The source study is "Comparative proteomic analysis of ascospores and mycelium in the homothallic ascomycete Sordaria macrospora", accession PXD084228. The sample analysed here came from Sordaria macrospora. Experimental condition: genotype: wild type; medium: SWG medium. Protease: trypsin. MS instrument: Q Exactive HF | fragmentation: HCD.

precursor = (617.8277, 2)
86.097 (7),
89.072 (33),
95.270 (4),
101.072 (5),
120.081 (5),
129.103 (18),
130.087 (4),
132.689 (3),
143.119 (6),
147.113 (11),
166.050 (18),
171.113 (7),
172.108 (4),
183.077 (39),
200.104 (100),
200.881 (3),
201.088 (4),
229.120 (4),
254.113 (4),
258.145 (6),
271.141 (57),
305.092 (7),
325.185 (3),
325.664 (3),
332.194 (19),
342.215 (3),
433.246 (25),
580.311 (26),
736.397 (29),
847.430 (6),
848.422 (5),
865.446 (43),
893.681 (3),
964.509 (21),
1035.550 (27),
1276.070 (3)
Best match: AQAVEGVFTGQK
Confidence: firm, 99%
Mods: none
Precursor error: +4.4 ppm
Matched intensity: 83%
Cleavages seen: 8 of 11
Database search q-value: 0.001
Order not fixed by the main ion series: A1-Q2, G6-V7, G10-Q11
Peak labels: 101.07 is imm(Q) | 120.08 is imm(F) | 129.10 is y1-H2O | 130.09 is y1-NH3 | 143.12 is AV-CO internal | 147.11 is y1 | 171.11 is AV internal | 172.11 is a2 | 183.08 is b2-NH3 | 200.10 is b2 | 229.12 is VE internal | 254.11 is b3-NH3 | 258.15 is y2-NH3 | 271.14 is b3 | 332.19 is y3 | 433.25 is y4 | 580.31 is y5 | 736.40 is y7 | 847.43 is y8-H2O | 848.42 is y8-NH3 | 865.45 is y8 | 964.51 is y9 | 1035.55 is y10